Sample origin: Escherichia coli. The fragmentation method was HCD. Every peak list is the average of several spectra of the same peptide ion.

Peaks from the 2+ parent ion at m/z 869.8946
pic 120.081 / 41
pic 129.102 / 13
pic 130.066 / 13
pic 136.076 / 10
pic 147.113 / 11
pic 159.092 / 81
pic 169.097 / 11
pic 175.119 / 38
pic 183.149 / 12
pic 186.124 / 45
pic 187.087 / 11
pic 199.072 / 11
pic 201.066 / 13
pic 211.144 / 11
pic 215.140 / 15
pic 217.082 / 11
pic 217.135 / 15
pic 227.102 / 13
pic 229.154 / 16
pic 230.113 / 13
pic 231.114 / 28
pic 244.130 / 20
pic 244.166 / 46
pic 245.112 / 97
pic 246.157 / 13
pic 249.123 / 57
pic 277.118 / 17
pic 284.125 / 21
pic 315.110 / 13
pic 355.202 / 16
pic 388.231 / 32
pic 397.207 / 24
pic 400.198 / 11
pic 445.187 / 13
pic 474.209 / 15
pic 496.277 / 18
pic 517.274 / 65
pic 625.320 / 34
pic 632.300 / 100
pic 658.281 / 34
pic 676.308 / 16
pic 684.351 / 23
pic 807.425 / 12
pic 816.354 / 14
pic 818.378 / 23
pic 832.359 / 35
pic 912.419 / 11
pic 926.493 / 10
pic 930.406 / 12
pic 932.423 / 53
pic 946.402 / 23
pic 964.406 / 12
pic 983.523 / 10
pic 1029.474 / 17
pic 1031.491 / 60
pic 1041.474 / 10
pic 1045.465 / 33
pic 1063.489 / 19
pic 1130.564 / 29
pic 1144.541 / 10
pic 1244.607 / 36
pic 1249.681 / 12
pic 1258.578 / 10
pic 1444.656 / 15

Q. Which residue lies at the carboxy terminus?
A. Arginine [R].

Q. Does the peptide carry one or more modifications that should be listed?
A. Yes, it bears dioxidation on V5.

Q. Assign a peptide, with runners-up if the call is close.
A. EFWNV[Dioxidation]VNWDEAAAR
Probability: 99%

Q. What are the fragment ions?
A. {"120.08": "imm. F", "159.09": "imm. W", "175.12": "y1", "246.16": "y2", "249.12": "a2", "277.12": "b2", "388.23": "y4", "400.20": "int. VNW", "445.19": "b3-H2O", "517.27": "y5", "632.30": "y6", "818.38": "y7", "932.42": "y8", "1031.49": "y9", "1144.54": "y10-H2O", "1258.58": "y11-H2O", "1444.66": "y12-H2O"}

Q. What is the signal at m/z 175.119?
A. It is y1 at m/z 175.119: the last residue (R), charge 1+.

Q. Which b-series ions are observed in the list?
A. b2.

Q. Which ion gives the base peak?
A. m/z 632.300 is identified as y6, representing the last 6 residues (DEAAAR), charge 1+.